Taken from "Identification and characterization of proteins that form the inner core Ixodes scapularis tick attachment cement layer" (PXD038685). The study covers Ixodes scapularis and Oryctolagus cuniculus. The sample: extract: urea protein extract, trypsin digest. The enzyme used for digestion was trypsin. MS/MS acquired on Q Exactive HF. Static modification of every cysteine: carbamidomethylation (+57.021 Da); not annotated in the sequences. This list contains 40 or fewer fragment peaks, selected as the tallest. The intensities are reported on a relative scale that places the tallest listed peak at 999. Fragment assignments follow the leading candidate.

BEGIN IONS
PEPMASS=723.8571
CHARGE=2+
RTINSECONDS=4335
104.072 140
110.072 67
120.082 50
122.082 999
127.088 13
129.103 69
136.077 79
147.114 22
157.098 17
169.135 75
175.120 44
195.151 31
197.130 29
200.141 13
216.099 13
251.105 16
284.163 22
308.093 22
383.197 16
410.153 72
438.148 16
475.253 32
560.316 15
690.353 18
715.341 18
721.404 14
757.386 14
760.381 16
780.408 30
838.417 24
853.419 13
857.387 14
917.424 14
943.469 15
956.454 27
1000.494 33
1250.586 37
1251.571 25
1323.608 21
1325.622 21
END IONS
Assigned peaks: 136.077 = Imm-Y; 169.135 = a_2; 175.120 = y_1; 197.130 = b_2; 284.163 = b_3; 560.316 = y_6; 715.341 = prec-NH3 2+; 780.408 = y_8; 943.469 = y_9; 1000.494 = y_10; 1250.586 = y_12
Top hit: PVSYGYGYGIGGTR
Probability: 0.85
Lower-ranked matches: nothing close
PTMs: none
Formula: C66H95N17O20
Calculated mass: 1445.6939 Da
Mass error: +4.0 ppm
Intensity explained: 18%
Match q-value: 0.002
Neutral mass: 1445.700 Da
Residues the ladder does not order: P1-V2, G7-Y8, G9-T13